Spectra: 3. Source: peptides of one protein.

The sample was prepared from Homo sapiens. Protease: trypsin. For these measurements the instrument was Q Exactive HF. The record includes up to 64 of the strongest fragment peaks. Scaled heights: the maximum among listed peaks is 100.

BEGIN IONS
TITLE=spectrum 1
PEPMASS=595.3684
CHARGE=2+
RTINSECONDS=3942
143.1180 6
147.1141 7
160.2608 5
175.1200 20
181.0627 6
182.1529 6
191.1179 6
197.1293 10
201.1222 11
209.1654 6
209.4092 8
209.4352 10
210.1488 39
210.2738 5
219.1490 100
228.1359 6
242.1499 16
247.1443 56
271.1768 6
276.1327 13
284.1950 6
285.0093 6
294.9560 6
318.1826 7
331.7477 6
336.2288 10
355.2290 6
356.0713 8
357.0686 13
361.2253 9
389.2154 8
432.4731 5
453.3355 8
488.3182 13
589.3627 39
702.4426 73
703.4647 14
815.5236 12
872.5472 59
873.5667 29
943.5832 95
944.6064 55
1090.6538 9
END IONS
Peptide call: VFAGILTTVLR
Posterior probability: 99%
Peaks accounted for:
  175.1200 y1
  201.1222 int(TV)
  219.1490 a2
  242.1499 int(AGI)
  247.1443 b2
  271.1768 y2-NH3
  276.1327 int(FAG)
  284.1950 int(GIL)
  318.1826 b3
  355.2290 int(AGIL)
  389.2154 int(FAGI)
  488.3182 y4
  589.3627 y5
  702.4426 y6
  815.5236 y7
  872.5472 y8
  943.5832 y9
  1090.6538 y10

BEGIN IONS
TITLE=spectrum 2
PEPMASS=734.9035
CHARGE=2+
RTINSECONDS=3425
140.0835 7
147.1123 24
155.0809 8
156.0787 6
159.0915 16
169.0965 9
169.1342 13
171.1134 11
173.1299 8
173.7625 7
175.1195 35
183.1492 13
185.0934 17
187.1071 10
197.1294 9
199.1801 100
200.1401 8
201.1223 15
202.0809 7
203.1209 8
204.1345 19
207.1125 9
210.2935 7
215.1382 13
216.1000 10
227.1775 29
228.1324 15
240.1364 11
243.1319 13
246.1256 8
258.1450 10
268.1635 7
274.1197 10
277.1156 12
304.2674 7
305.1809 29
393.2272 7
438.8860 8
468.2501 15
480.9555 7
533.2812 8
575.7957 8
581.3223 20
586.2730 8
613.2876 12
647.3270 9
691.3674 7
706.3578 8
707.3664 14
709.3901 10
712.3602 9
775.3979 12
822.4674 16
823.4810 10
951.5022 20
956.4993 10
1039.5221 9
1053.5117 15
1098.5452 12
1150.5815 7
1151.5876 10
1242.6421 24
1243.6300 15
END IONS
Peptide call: ILGSFELQLYTGK
Posterior probability: 99%
Peaks accounted for:
  147.1123 y1
  187.1071 y2-NH3
  199.1801 a2
  204.1345 y2
  227.1775 b2
  258.1450 int(LGS)
  305.1809 y3
  468.2501 y4
  581.3223 y5
  647.3270 b6
  691.3674 y6-H2O
  709.3901 y6
  822.4674 y7
  951.5022 y8
  1242.6421 y11

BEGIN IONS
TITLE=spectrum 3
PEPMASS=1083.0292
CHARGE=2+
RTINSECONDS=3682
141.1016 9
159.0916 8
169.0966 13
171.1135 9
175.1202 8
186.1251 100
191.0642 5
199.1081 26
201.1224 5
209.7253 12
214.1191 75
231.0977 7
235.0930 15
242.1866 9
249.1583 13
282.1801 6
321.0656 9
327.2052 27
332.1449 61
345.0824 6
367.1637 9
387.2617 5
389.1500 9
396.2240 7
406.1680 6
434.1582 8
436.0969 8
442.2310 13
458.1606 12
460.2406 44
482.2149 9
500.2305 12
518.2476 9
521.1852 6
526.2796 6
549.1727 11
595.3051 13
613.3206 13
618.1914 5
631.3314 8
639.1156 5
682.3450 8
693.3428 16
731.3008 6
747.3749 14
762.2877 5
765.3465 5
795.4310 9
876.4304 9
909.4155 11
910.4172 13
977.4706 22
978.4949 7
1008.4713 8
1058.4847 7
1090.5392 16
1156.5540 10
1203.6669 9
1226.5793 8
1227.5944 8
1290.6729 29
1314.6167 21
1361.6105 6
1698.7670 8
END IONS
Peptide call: NVLDC(cam)C(cam)ISLLTESSLKPTD
Posterior probability: 99%
Peaks accounted for:
  171.1135 int(PT-CO)
  186.1251 a2
  199.1081 int(PT)
  201.1224 int(IS)
  214.1191 b2
  231.0977 int(TE)
  235.0930 y2
  242.1866 int(LK)
  327.2052 b3
  332.1449 y3
  389.1500 int(LDC(cam))
  436.0969 int(DC(cam)C(cam))
  442.2310 b4
  460.2406 y4
  521.1852 int(C(cam)C(cam)IS)
  747.3749 y7
  762.2877 b6
  876.4304 y8
  977.4706 y9
  1058.4847 b9-NH3
  1203.6669 y11
  1290.6729 y12

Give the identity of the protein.
Protein-glutamine gamma-glutamyltransferase 4 (TGM4, P49221).

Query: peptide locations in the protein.
NVLDCCISLLTESSLKPTD (187-205), VFAGILTTVLR (270-280), ILGSFELQLYTGK (506-518).

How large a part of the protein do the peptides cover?
Sequence coverage: 43/684 residues, 6%.